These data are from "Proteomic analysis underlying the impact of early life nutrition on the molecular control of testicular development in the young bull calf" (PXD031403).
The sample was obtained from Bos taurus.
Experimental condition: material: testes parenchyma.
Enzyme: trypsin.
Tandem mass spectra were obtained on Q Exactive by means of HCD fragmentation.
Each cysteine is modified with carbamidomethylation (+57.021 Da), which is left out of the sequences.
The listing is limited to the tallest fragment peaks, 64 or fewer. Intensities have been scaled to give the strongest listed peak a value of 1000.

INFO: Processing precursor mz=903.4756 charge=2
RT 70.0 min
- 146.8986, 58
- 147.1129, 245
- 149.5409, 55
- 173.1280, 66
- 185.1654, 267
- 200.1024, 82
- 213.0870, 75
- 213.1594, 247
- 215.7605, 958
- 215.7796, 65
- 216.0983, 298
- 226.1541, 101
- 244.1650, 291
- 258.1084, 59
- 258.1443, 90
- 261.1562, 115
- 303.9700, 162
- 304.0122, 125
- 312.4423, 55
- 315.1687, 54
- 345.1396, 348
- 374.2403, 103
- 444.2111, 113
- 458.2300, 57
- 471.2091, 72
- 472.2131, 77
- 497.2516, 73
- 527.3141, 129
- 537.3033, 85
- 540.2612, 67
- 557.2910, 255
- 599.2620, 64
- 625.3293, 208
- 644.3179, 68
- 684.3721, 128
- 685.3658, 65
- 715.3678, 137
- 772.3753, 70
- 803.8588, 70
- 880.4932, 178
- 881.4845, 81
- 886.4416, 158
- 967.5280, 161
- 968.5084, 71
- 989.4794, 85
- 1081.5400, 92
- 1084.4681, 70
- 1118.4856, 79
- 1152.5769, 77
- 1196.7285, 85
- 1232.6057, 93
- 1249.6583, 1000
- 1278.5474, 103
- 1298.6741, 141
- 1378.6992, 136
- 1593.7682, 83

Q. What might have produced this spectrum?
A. IVSQEPANSPVFYLNK
Confidence in the match: 99%

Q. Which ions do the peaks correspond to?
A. 147.1129 [y1], 185.1654 [a2], 213.1594 [b2], 261.1562 [y2], 315.1687 [int(VSQ)], 345.1396 [int(SQE)], 374.2403 [y3], 444.2111 [int(VSQE)], 537.3033 [y4], 540.2612 [b5-NH3], 557.2910 [b5], 625.3293 [y11++], 684.3721 [y5], 880.4932 [y7], 967.5280 [y8], 1249.6583 [y11], 1378.6992 [y12]

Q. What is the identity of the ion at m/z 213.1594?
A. m/z 213.1594: b2, the first 2 residues (IV), charge 1+.